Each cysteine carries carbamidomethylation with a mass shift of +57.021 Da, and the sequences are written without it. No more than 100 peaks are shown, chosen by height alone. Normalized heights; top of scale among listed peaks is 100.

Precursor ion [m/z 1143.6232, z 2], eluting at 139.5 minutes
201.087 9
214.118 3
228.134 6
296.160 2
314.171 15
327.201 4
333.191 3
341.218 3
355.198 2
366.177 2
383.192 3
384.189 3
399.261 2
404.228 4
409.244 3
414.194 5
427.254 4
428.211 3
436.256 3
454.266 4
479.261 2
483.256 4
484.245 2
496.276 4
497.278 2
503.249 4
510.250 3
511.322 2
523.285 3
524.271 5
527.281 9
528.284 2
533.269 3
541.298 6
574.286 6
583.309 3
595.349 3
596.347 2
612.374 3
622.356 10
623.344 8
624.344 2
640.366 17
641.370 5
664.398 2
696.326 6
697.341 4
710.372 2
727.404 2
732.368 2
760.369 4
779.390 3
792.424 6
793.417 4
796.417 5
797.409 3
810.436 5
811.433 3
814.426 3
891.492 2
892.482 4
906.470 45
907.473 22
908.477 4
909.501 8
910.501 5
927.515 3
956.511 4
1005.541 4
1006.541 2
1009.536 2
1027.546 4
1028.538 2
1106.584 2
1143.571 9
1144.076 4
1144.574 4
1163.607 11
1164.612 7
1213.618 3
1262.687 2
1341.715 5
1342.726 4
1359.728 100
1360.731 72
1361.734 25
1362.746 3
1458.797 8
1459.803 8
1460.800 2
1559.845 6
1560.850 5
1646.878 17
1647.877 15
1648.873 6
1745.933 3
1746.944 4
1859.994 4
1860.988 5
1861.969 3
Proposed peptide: EAIINVSTVPVGTVPIYEAWK
Assignment confidence: high
Elemental formula: C107H168N24O31; Precursor error: +0.5 ppm; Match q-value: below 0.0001; Protein's organism: Aquifex aeolicus; Observed mass: 2285.232 Da; Order taken from the database: E1-A2, P15-Y17, W20-K21
Assignments:
mz,ion
333.191,y2
404.228,y3
533.269,y4
906.470,y7
1005.541,y8
1106.584,y9
1163.607,y10
1262.687,y11
1359.728,y12
1458.797,y13
1559.845,y14
1646.878,y15
1745.933,y16
1859.994,y17
201.087,b2
314.171,b3
427.254,b4
541.298,b5
640.366,b6
727.404,b7
927.515,b9
1341.715,y12-18
296.160,b3-18
409.244,b4-18
523.285,b5-18
524.271,b5-17
622.356,b6-18
623.344,b6-17
710.372,b7-17
810.436,b8-18
909.501,b9-18
399.261,a4
612.374,a6
214.118,int NV
228.134,int IN
327.201,int INV
341.218,int IIN
355.198,int PVGT
454.266,int PVGTV
503.249,int PIYE
574.286,int PIYEA
760.369,int PIYEAW
624.344,b6-17+i
641.370,b6+i
811.433,b8-18+i
907.473,y7+i
908.477,y7+2i
910.501,b9-18+i
1006.541,y8+i
1164.612,y10+i
1342.726,y12-18+i
1360.731,y12+i
1361.734,y12+2i
1362.746,y12+3i
1459.803,y13+i
1460.800,y13+2i
1560.850,y14+i
1647.877,y15+i
1648.873,y15+2i
1746.944,y16+i
1860.988,y17+i

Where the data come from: Material from Aquifex aeolicus was analysed. Conditions of this sample: strain: VF5; material: cells; medium: SME mineral medium with thiosulfate under H2/CO2; time: late exponential phase; extract: total protein extract (5% SDS), S-Trap digestion. Digestion protease: trypsin. MS/MS on Q Exactive, fragmentation by HCD.